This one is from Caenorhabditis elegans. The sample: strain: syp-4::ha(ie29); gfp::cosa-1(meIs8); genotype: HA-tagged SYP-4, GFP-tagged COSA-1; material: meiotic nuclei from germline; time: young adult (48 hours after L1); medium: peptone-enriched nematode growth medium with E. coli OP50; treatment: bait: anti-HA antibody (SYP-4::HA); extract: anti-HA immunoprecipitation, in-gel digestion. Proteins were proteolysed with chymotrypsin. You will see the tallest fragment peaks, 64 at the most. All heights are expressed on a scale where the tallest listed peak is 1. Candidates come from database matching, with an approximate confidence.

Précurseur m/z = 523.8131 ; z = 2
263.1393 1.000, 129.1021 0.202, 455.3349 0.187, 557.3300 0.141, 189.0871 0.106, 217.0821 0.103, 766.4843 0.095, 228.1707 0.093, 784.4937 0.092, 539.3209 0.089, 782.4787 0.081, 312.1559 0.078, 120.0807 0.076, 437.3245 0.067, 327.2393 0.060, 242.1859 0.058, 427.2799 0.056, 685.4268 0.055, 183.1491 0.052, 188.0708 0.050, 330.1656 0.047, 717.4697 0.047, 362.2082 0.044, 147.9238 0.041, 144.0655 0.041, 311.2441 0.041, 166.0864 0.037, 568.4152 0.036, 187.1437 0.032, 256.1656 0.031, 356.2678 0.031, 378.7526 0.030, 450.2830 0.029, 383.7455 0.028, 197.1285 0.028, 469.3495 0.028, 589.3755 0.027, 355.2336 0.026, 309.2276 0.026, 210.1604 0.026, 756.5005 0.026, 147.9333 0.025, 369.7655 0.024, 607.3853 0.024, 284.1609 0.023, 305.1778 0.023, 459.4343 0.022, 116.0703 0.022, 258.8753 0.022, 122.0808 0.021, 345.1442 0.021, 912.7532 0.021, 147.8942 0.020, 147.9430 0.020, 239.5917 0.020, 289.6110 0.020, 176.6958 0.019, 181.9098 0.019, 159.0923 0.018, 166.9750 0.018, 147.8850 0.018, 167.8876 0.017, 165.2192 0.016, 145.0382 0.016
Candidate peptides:
* DTIKVKVPF (0.90)
Modified residues: none | Calculated mass: 1045.6172 Da | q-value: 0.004 | Source protein: Electron transfer flavoprotein subunit beta (etfb-1, Q9TXI4) | Protein positions: 169-177
Annotation: 263.1393: y(2)+, 455.3349: KVKV internal, 557.3300: b(5)+, 189.0871: a(2)+, 217.0821: b(2)+, 766.4843: b(7)-H2O+, 228.1707: KV internal, 784.4937: b(7)+, 539.3209: b(5)-H2O+, 312.1559: b(3)-H2O+, 120.0807: immonium F, 327.2393: VKV internal, 242.1859: IK internal, 685.4268: b(6)+, 330.1656: b(3)+, 717.4697: y(6)+, 362.2082: y(3)+, 166.0864: y(1)+, 356.2678: KVK internal, 383.7455: b(7)-H2O++, 197.1285: VP internal, 469.3495: IKVK internal, 589.3755: y(5)+, 756.5005: a(7)+